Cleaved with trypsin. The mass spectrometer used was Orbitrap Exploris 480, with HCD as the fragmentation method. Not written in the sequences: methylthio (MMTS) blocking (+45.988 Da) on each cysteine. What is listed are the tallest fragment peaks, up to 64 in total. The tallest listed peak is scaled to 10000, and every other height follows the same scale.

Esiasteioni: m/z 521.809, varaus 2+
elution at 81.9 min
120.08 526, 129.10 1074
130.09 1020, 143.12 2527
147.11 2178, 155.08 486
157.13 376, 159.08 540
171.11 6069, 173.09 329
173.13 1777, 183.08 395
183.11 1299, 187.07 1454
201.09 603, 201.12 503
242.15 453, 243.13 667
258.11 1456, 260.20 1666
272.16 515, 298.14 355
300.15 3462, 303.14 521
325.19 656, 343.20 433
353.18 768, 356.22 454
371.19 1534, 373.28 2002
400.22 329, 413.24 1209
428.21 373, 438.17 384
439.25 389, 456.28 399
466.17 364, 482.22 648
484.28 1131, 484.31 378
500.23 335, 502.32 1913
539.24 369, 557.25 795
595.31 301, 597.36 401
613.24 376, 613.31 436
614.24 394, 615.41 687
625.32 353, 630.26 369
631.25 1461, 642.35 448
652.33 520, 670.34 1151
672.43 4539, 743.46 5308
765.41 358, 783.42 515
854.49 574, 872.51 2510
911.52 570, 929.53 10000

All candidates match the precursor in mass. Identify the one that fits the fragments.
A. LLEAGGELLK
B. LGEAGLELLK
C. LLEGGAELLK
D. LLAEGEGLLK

B

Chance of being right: 0.99
Labelled peaks: 147.11 [y1]; 260.20 [y2]; 373.28 [y3]; 502.32 [y4]; 615.41 [y5]; 672.43 [y6]; 743.46 [y7]; 872.51 [y8]; 929.53 [y9]; 171.11 [b2]; 300.15 [b3]; 371.19 [b4]; 428.21 [b5]; 670.34 [b7]; 783.42 [b8]; 129.10 [y1-18]; 130.09 [y1-17]; 484.31 [y4-18]; 854.49 [y8-18]; 911.52 [y9-18]; 353.18 [b4-18]; 652.33 [b7-18]; 765.41 [b8-18]; 143.12 [a2]; 272.16 [a3]; 343.20 [a4]; 400.22 [a5]; 642.35 [a7]; 159.08 [int. GE-28]; 173.09 [int. EA-28]; 183.08 [int. EA-18]; 187.07 [int. GE]; 201.09 [int. EA]; 242.15 [int. AGL]; 243.13 [int. LE]; 258.11 [int. GEA]; 356.22 [int. LEL]; 413.24 [int. GLEL]